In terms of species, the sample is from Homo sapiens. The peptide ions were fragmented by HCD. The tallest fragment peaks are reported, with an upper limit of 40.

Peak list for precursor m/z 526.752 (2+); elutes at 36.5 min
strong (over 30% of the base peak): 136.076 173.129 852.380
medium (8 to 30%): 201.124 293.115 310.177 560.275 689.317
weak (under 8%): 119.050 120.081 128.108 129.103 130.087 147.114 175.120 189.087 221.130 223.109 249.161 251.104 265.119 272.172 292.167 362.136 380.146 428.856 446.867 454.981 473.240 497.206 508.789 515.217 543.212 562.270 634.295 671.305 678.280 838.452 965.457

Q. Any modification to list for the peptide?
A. No modification to report.

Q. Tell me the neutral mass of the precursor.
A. The value is 1051.489 Da, the product of (m/z − 1.00728) and 2.

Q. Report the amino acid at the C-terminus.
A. Lysine, written K.

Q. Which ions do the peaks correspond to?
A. {"129.103": "y1-H2O", "130.087": "y1-NH3", "136.076": "imm. Y", "147.114": "y1", "173.129": "a2", "201.124": "b2", "223.109": "internal SY-CO", "251.104": "internal SY", "265.119": "internal YE-CO", "292.167": "y2-H2O", "293.115": "internal YE", "310.177": "y2", "362.136": "internal YES-H2O", "380.146": "internal YES", "473.240": "y3", "543.212": "internal YESY", "560.275": "y4", "671.305": "y5-H2O", "689.317": "y5", "852.380": "y6", "965.457": "y7"}

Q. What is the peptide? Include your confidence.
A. SLYESYYK
Estimated confidence: confident, 99%